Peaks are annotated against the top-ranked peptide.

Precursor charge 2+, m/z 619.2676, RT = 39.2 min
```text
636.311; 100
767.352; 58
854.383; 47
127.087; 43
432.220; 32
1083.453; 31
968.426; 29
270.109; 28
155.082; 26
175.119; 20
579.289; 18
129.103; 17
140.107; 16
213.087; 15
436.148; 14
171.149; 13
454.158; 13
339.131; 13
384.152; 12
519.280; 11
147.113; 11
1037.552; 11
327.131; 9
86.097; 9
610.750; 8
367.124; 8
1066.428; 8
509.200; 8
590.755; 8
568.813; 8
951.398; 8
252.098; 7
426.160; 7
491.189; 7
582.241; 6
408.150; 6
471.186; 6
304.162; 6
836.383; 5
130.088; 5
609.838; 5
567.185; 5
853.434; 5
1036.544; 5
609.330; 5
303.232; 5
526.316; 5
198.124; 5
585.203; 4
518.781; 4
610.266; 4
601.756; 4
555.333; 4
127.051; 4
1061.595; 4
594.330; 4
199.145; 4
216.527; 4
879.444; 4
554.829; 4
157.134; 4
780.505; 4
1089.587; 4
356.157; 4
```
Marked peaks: 175.119 y1; 304.162 y2; 432.220 y4; 579.289 y5; 636.311 y6; 767.352 y7; 854.383 y8; 968.426 y9; 1083.453 y10; 590.755 y11++; 155.082 b2; 270.109 b3; 384.152 b4; 471.186 b5; 951.398 y9-NH3; 1066.428 y10-NH3; 582.241 y11-NH3++; 252.098 b3-H2O; 367.124 b4-NH3; 454.158 b5-NH3; 585.203 b6-NH3; 127.087 a2; 356.157 a4; 610.266 parent-H2O++; 610.750 parent-NH3++; 213.087 int PD; 327.131 int PDN
Top candidate: GPDNSMGFGAER (very strong)
Mods: none | Error: +1.1 ppm | Share of listed intensity explained: 69% | Bonds covered: 10 of 11 | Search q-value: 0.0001 | From protein: Cold shock domain-containing protein E1 (CSDE1, O75534) | Position in protein: 778-789 | Protein's organism: Homo sapiens | Order taken from the database: G9-A10

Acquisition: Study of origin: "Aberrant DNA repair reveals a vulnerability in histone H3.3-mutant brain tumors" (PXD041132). Species of origin: Homo sapiens. Sample conditions: strain: U2OS; material: cells (histone gel bands from total extract). Peptides were produced with trypsin as the protease. Precursors were fragmented using HCD; instrument: Q Exactive HF.